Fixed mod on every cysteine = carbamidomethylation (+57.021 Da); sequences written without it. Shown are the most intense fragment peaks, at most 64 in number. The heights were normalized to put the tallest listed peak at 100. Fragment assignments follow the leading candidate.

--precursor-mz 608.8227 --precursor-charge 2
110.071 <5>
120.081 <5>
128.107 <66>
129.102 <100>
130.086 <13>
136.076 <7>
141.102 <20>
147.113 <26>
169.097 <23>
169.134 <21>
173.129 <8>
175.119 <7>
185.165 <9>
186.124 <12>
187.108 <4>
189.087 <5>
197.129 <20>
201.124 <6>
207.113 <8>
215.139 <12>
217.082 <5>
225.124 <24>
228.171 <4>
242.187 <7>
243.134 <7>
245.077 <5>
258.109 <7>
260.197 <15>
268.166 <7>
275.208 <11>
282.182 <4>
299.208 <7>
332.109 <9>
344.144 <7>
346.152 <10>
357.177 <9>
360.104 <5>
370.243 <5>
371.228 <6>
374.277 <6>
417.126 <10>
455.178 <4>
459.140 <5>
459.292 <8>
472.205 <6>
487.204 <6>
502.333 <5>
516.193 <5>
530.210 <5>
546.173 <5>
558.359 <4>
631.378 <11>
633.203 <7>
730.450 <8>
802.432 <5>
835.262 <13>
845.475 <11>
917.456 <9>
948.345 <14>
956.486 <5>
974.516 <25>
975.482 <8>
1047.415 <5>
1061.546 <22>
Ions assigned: 147.113 -> y1 +K; 275.208 -> y2 +K; 374.277 -> y3 +V; 502.333 -> y4 +Q; 631.378 -> y5 +E; 730.450 -> y6 +V; 845.475 -> y7 +D; 974.516 -> y8 +E; 1061.546 -> y9 +S; 243.134 -> b2 +(ac)-LS; 487.204 -> b4 +ED; 129.102 -> y1-H2O; 130.086 -> y1-NH3; 225.124 -> b2-H2O; 128.107 -> a1; 215.139 -> a2; 332.109 -> internal-SED; 344.144 -> internal-EDV; 357.177 -> internal-VEQ; 472.205 -> internal-DVEQ
Interpretation: (ac)-LSEDVEQVKK (prob. 0.99)
Molecular formula: C52H89N13O20
Mass error: -3.1 ppm
Intensity explained: 52%
Bonds covered: 9 of 9
Protein match: Syntaxin-1B (STX1B, P61266)
Location: 46-55
Protein's organism: Homo sapiens
Precursor neutral mass: 1215.631 Da

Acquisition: The analysed material came from Homo sapiens. Recorded for this sample: clinical group: histologically normal; time: adult; material: frontal cortex; extract: SDS-PAGE gel protein fractionation; method: gel fractionation, LTQ Orbitrap Elite; fraction: 19. Proteins were proteolysed with trypsin. Fragmentation by HCD.